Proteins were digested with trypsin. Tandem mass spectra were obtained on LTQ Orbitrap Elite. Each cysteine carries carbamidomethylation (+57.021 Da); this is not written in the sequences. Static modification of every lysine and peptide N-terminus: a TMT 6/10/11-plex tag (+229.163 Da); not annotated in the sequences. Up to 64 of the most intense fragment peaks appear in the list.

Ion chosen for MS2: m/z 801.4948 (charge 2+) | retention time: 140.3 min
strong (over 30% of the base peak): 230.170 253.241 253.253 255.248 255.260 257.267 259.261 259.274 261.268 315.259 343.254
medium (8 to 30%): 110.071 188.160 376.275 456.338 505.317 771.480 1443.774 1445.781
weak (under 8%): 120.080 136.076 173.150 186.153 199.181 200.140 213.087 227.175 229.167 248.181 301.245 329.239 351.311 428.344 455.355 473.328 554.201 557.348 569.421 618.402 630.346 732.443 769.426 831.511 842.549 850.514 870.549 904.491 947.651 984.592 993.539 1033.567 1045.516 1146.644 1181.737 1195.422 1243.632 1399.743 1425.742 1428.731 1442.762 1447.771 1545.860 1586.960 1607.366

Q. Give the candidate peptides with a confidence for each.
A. IILSDVNIEK (99%)

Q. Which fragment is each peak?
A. y1 (376.275); y2 (505.317); y3 (618.402); y4 (732.443); y5 (831.511); y7 (1033.567); y8 (1146.644); b1 (343.254); b2 (456.338); b3 (569.421); b5 (771.480); b6 (870.549); b7 (984.592); a1 (315.259); a2 (428.344); a6 (842.549); cleaved tag (230.170)

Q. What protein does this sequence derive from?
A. aldehyde dehydrogenase (NAD(+)) (MGAL_10B044664, A0A8B6CHV9), residues 146 to 155.